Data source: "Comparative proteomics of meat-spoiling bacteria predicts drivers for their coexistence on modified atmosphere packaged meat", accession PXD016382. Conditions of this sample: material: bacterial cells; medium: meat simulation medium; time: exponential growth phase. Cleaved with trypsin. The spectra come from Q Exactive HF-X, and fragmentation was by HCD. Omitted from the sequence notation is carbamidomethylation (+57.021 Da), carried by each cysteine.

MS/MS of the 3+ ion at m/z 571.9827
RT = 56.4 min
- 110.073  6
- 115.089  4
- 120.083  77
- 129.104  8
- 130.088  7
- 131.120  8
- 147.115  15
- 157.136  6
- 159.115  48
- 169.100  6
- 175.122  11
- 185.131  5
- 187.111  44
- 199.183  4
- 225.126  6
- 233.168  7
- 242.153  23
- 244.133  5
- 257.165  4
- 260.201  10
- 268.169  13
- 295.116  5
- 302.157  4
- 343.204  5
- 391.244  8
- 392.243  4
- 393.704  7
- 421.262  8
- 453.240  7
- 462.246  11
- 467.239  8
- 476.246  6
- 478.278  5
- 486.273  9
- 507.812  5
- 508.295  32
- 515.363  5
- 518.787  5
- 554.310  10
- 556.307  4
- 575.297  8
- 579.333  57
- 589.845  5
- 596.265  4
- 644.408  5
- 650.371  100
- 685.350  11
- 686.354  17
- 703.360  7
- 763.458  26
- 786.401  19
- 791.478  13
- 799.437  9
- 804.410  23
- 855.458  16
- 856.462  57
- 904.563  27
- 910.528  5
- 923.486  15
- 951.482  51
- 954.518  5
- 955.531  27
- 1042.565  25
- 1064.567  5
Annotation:
y1: 175.122
y3: 421.262
y4: 508.295
y5: 579.333
y6: 650.371
y7: 763.458
y8: 910.528
b5: 575.297
b7: 703.360
b8: 804.410
b9: 951.482
b9(2+): 476.246
b10: 1064.567
y2-NH3: 257.165
b7-H2O: 685.350
b8-H2O: 786.401
b8-H2O(2+): 393.704
b9-H2O(2+): 467.239
a9: 923.486
internal IA-CO: 157.136
internal IA: 185.131
internal IAAS: 343.204
imm(F): 120.083
Leading candidate: FGVRN[Deamidated]GATFIAASFVR
P(correct): 0.95
Alternatives: n/a
Mods: deamidation on N5
Chemical formula: C79H120N22O21
Monoisotopic mass: 1712.8998 Da
Mass error: +15.4 ppm
Bond coverage: 9 of 15
Species: Brochothrix thermosphacta
Measured neutral mass: 1712.926 Da
Residues whose order the peaks leave open: F1-N5, G6-A7, F14-V15